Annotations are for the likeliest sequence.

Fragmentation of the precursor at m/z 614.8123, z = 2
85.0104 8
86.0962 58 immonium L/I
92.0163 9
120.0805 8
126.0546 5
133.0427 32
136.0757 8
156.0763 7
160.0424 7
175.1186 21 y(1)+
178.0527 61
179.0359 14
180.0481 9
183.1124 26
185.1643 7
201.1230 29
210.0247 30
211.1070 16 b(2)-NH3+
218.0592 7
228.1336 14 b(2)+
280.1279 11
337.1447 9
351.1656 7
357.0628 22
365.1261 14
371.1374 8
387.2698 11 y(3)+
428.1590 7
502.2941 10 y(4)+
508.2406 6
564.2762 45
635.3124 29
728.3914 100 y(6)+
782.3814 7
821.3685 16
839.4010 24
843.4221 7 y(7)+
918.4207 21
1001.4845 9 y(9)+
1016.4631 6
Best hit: LNGTDPEDVIR
Probability correct: 99%
Other contenders: nothing close
Modified residues: none
Chemical formula: C51H85N15O20
Error: +0.4 ppm
Share of listed intensity explained: 33%
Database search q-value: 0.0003
Neutral mass: 1227.610 Da
Residues the ladder does not order: L1-N2, G3-T4, P6-E7, V9-I10

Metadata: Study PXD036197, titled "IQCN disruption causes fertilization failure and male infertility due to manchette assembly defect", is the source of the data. The biological material was derived from Mus musculus. Digest: trypsin. Measurements were performed with Q Exactive HF as the instrument. Note that fragments of known charge are reported as if singly charged.